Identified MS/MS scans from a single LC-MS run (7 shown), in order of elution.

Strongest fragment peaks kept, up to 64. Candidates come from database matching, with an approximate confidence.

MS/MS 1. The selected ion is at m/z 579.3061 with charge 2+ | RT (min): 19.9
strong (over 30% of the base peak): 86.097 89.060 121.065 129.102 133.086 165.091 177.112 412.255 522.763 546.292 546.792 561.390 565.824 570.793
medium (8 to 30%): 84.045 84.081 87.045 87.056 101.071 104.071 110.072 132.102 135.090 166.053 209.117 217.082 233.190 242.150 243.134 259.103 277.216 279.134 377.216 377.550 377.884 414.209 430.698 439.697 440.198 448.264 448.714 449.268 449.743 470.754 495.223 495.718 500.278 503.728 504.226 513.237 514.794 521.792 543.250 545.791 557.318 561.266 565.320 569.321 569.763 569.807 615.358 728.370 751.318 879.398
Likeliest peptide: REQEQRQAL (85%)
Calculated mass: 1156.5949 Da | Precursor mass error: +2.4 ppm | Bond coverage: 3 of 8 | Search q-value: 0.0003
Identified fragments: {"570.79": "parent-NH3++", "86.10": "imm L/I", "84.05": "imm E-H2O", "615.36": "y5", "101.07": "imm Q", "543.25": "b4", "414.21": "b3", "132.10": "y1"}

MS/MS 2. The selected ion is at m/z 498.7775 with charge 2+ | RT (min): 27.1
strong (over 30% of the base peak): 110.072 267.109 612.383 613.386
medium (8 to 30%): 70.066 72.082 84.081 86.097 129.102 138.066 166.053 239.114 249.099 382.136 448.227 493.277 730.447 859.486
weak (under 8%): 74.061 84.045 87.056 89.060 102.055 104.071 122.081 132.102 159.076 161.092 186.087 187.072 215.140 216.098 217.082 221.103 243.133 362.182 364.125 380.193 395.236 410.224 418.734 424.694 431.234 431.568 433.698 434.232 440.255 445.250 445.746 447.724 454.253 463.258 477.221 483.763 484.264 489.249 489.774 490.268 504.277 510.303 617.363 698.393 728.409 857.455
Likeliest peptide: HELLKTNAA (99%)
Calculated mass: 995.5400 Da | Precursor mass error: +0.5 ppm | Bond coverage: 6 of 8 | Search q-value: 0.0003
Identified fragments: {"110.07": "imm H", "267.11": "b2", "86.10": "imm L/I", "84.08": "imm K-NH3", "239.11": "a2", "730.45": "y7", "493.28": "b4", "249.10": "b2-H2O", "859.49": "y8", "380.19": "b3", "490.27": "parent-NH3++", "161.09": "y2", "454.25": "b8++", "489.77": "parent-H2O++", "74.06": "imm T", "504.28": "y5", "445.25": "b8-H2O++", "410.22": "b7-NH3++", "102.06": "imm E", "362.18": "b3-H2O", "216.10": "int. TN", "617.36": "y6", "186.09": "int. NA", "84.05": "imm E-H2O", "215.14": "int. EL-CO", "243.13": "int. EL", "87.06": "imm N", "418.73": "b7++"}

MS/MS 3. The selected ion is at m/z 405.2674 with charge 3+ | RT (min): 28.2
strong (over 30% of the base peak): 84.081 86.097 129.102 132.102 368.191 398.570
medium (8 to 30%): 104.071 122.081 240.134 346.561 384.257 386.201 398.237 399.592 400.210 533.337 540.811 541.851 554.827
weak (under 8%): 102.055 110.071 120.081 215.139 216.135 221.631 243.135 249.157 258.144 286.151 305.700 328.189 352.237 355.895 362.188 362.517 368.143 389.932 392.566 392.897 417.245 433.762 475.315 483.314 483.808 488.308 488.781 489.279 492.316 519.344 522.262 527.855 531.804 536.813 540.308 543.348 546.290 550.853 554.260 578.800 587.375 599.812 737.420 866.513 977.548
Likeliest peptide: KEKKLVKEVI (99%)
Calculated mass: 1212.7806 Da | Precursor mass error: -0.2 ppm | Bond coverage: 6 of 9 | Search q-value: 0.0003
Identified fragments: {"86.10": "imm L/I", "84.08": "imm K-NH3", "132.10": "y1", "399.59": "parent-NH3+++", "541.85": "b9++", "533.34": "b9-NH3++", "240.13": "b2-H2O", "102.06": "imm E", "492.32": "b8++", "483.81": "b8-NH3++", "305.70": "b5-NH3++", "543.35": "y9++", "488.31": "y4", "249.16": "b4-NH3++", "258.14": "b2", "483.31": "b8-H2O++", "587.38": "y5"}

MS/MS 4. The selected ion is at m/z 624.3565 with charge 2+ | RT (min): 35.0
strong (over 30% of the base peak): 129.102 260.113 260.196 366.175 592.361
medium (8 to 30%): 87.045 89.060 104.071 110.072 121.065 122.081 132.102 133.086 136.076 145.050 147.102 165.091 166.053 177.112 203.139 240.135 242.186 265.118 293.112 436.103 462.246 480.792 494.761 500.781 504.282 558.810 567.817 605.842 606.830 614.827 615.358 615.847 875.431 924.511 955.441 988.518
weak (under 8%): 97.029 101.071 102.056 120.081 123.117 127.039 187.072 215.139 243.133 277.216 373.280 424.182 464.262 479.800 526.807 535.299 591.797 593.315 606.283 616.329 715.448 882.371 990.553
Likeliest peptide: KEM[+15.9949]QDKVIKL (90%)
Calculated mass: 1246.6955 Da | Precursor mass error: +2.4 ppm | Bond coverage: 4 of 9 | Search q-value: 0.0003
Identified fragments: {"260.20": "y2", "558.81": "b9++", "988.52": "b8", "132.10": "y1", "615.85": "parent-NH3++", "615.36": "parent-H2O++", "240.14": "b2-H2O", "924.51": "b8-CH4SO", "875.43": "b7", "242.19": "y2-H2O", "494.76": "b8++", "101.07": "imm Q", "373.28": "y3", "102.06": "imm E", "990.55": "y8"}

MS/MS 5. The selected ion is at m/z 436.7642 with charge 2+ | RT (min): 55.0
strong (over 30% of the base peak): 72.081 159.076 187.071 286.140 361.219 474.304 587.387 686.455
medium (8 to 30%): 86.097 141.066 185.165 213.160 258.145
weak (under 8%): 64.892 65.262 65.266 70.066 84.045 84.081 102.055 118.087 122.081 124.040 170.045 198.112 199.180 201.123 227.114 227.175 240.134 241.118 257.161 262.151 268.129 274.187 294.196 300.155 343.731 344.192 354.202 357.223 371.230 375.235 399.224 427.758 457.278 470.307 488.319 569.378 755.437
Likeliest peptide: GEVLISRV (99%)
Calculated mass: 871.5127 Da | Precursor mass error: +1.3 ppm | Bond coverage: 6 of 7 | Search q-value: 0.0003
Identified fragments: {"587.39": "y5", "474.30": "y4", "187.07": "b2", "72.08": "imm V", "286.14": "b3", "686.46": "y6", "361.22": "y3", "159.08": "a2", "185.17": "int. VL-CO", "86.10": "imm L/I", "213.16": "int. VL", "258.15": "a3", "399.22": "b4", "102.06": "imm E", "199.18": "int. LI-CO", "274.19": "y2", "118.09": "y1", "371.23": "a4", "294.20": "y5++", "569.38": "y5-H2O", "344.19": "y3-NH3", "470.31": "int. LISR", "343.73": "y6++", "227.18": "int. LI", "357.22": "int. ISR", "268.13": "b3-H2O", "457.28": "y4-NH3", "201.12": "int. IS", "84.05": "imm E-H2O", "755.44": "b7", "427.76": "parent-H2O++", "257.16": "y2-NH3"}

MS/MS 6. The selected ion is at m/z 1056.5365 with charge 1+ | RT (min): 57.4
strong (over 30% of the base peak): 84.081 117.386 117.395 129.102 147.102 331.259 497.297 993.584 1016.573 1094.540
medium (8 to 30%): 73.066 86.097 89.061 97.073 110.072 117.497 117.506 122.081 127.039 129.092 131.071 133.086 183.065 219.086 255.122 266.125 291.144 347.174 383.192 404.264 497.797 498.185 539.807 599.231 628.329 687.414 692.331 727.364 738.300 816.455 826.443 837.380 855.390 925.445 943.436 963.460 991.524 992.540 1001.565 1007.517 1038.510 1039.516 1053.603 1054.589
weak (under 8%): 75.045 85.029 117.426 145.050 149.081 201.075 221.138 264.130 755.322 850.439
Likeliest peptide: [-17.0265]-QEEQTRVAL (90%)
Calculated mass: 1055.5247 Da | Precursor mass error: +4.2 ppm | Bond coverage: 6 of 8 | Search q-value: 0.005
Identified fragments: {"86.10": "imm L/I", "1039.52": "parent-NH3", "925.45": "b8", "1038.51": "parent-H2O", "816.46": "y7", "837.38": "b7-NH3", "687.41": "y6", "599.23": "b5", "498.19": "b4", "738.30": "b6-NH3", "755.32": "b6"}

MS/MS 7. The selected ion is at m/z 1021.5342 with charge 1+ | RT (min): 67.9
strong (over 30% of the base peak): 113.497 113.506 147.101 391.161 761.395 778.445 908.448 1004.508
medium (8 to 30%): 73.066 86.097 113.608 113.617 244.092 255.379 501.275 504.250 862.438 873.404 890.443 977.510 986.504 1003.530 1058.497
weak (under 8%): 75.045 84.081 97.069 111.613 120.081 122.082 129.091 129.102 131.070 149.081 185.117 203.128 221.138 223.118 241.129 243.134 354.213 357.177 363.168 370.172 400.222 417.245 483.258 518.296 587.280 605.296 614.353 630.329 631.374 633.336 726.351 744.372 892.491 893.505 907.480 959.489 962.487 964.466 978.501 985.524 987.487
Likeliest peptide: NEFLTREL (99%)
Calculated mass: 1020.5240 Da | Precursor mass error: +2.9 ppm | Bond coverage: 7 of 7 | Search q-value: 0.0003
Identified fragments: {"1004.51": "parent-NH3", "778.45": "y6", "761.40": "b6", "391.16": "b3", "890.44": "b7", "1003.53": "parent-H2O", "244.09": "b2", "501.28": "y4-NH3", "873.40": "b7-NH3", "862.44": "a7", "86.10": "imm L/I", "504.25": "b4", "417.25": "y3", "120.08": "imm F", "518.30": "y4", "744.37": "b6-NH3", "605.30": "b5", "614.35": "y5-NH3", "631.37": "y5", "243.13": "y2-H2O", "587.28": "b5-H2O", "363.17": "a3", "907.48": "y7"}

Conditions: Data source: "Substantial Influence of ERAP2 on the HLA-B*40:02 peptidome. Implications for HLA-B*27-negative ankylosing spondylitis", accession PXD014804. Organism of origin: Homo sapiens. Peptides analyzed as is, no protease digest. MS2 spectra: HCD, acquired on Q Exactive.